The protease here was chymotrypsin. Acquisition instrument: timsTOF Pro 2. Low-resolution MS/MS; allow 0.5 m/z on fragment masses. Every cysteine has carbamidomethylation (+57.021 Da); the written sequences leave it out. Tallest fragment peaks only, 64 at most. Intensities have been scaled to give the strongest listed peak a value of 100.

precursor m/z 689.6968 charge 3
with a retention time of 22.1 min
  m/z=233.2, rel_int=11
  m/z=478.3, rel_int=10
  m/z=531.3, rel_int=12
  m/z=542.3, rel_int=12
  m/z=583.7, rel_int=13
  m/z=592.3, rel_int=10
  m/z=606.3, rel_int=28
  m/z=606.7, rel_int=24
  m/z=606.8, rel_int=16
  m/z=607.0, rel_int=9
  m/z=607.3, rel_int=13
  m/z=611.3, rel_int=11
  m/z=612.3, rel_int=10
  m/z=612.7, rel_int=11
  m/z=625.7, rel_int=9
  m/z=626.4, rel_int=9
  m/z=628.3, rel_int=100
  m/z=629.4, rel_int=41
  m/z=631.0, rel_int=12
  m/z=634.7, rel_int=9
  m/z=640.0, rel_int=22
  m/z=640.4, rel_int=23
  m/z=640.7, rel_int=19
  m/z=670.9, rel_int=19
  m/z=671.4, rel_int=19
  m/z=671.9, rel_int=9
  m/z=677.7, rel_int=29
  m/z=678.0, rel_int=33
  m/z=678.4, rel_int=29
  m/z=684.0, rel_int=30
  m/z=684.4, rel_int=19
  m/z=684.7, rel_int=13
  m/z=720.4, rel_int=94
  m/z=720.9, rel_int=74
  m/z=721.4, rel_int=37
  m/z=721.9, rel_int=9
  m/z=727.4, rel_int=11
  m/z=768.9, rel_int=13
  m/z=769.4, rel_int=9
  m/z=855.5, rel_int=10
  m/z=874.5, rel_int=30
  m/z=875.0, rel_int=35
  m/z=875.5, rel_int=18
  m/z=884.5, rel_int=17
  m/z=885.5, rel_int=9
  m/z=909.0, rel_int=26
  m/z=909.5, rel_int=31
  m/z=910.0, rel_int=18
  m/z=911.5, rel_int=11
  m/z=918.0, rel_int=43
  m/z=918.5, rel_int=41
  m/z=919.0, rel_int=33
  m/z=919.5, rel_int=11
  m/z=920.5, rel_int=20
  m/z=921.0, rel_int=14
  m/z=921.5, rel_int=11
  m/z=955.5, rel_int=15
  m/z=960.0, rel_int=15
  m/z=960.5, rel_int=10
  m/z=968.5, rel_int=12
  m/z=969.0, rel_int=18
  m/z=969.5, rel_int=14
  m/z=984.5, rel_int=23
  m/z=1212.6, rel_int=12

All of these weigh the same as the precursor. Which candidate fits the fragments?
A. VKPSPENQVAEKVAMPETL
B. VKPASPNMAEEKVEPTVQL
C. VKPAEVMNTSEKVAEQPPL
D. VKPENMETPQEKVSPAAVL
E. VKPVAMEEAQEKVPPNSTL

Candidate E, VKPVAMEEAQEKVPPNSTL.

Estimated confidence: 99%
Interpreted peaks:
* 233.2 = y2
* 478.3 = b9²⁺ or b5-NH3
* 531.3 = y5
* 542.3 = b10²⁺
* 592.3 = y11²⁺
* 606.8 = b11²⁺
* 611.3 = y6-NH3
* 626.4 = b6
* 628.3 = y6
* 629.4 = y6 iso1
* 670.9 = b12²⁺
* 684.0 = precursor-H2O³⁺
* 720.4 = b13²⁺
* 727.4 = y7
* 768.9 = b14²⁺
* 855.5 = y8
* 874.5 = b16²⁺
* 884.5 = b8
* 885.5 = b8 iso1
* 918.0 = b17²⁺
* 920.5 = y17²⁺
* 955.5 = b9
* 969.0 = b18²⁺
* 984.5 = y9 or y18²⁺
* 1212.6 = b11